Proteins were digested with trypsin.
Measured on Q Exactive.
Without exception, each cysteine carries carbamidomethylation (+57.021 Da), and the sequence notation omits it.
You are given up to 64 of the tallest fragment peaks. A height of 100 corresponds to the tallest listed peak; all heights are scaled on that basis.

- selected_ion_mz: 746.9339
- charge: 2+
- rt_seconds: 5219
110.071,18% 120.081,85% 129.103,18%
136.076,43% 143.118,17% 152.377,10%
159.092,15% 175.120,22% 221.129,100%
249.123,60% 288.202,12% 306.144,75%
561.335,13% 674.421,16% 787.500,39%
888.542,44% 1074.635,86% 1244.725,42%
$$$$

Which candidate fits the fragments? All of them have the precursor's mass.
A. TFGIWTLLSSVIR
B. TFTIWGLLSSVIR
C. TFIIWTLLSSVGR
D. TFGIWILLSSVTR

TFGIWTLLSSVIR, labeled A.

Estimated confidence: very high, 99%
Ion assignments: 175.120: y_1, 288.202: y_2, 561.335: y_5, 674.421: y_6, 787.500: y_7, 888.542: y_8, 1074.635: y_9, 1244.725: y_11, 249.123: b_2, 306.144: b_3, 221.129: a_2, 120.081: imm. F, 159.092: imm. W